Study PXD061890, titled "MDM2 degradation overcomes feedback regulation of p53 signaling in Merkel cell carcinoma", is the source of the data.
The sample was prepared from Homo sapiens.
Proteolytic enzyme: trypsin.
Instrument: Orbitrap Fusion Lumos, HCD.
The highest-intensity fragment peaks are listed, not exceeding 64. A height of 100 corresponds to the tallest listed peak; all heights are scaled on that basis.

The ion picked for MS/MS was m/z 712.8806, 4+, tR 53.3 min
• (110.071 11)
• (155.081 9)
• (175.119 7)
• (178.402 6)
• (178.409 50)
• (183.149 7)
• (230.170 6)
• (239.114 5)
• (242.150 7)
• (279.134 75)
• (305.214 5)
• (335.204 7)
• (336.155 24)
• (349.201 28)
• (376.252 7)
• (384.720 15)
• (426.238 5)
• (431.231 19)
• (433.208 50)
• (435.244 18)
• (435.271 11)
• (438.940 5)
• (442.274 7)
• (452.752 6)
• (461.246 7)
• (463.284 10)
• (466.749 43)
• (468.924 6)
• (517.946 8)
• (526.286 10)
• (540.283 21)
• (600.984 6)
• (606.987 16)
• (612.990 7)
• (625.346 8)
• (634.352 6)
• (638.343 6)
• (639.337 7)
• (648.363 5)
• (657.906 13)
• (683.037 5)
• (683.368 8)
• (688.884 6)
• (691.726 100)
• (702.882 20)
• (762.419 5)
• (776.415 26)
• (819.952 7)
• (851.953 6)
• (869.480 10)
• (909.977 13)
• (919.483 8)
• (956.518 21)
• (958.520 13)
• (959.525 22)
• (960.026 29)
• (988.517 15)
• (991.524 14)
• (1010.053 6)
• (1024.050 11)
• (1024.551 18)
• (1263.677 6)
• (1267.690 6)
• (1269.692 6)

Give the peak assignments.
{"y2 +PY": 279.134, "y3 +G": 336.155, "y4 +P": 433.208, "b1 +(tmtpro)-A": 376.252, "b2 +S": 463.284, "b4++ +PH": 349.201, "b5++ +A": 384.720, "b6 +T": 869.480, "b6++": 435.244, "b10": 1267.690, "b10++": 634.352, "b11++ +H": 702.882, "b11+++": 468.924, "b12++ +F": 776.415, "b12+++": 517.946, "b15+++ +PTS": 612.990, "b17++ +PI": 1024.050, "b17+++": 683.037, "b6-H2O++": 426.238, "b10-H2O++": 625.346, "b15-H2O++": 909.977, "internal-PG": 155.081, "internal-IQ": 242.150, "Imm-H": 110.071, "cleaved tag": 305.214, "b17+++ M+1": 683.368, "b17++ M+1": 1024.551}

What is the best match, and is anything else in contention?
(tmtpro)-ASPHATPSTLHFPTSPIIQQPGPY
Confidence: 99%

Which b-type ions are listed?
b1, b2, b4, b5, b6, b10, b11, b12, b15 and b17.